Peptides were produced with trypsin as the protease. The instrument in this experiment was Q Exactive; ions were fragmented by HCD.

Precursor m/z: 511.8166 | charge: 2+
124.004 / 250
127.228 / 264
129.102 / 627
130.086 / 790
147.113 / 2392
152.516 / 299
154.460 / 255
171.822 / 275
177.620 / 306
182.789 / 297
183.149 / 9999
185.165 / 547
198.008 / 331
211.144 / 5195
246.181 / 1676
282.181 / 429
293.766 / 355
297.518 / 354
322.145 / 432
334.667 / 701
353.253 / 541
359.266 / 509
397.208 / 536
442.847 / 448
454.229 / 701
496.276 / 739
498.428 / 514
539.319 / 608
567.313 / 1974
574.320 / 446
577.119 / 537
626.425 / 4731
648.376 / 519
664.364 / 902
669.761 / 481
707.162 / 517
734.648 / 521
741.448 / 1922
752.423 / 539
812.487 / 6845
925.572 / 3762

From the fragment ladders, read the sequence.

Precursor: m/z 511.8166; charge: 2+; neutral mass: 1021.619 Da.

Reading the y ions from the C-terminus, with water plus a proton (19.018) as the start:
y1 147.113: +128.095 = K
y2 246.181: +99.068 = V
y3 359.266: +113.085 = L/I
y 626.425: +267.159 = a gap (residues unknown)
y 741.448: +115.023 = D
y 812.487: +71.039 = A
y 925.572: +113.085 = L/I
Subtracting the last y ion from MH+: 97.05 = P

b series, N-terminal end first, starting from the mass of a proton (1.007):
b2 211.144: +210.137 = perhaps L/I + P (order unknown)
b3 282.181: +71.037 = A
b4 397.208: +115.027 = D
b5 454.229: +57.021 = G
b7 664.364: +210.135 = perhaps L/I + P (order unknown)
Going from the last b ion to the whole peptide (MH+ minus water): 340.25 = a gap (residues unknown)

These steps get as far as PLADG[gap 210.135]LVK, leaving the gaps open. Leu and Ile weigh the same, so both are written L.

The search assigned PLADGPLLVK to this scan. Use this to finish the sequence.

- PL: calculated 210.137, observed 210.135
Calculated mass 1021.617 Da; observed 1021.619 Da.

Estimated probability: 99%
Matched peaks: 129.102: y1-H2O; 130.086: y1-NH3; 147.113: y1; 183.149: a2; 211.144: b2; 246.181: y2; 282.181: b3; 359.266: y3; 397.208: b4; 454.229: b5; 626.425: y6; 664.364: b7; 741.448: y7; 812.487: y8; 925.572: y9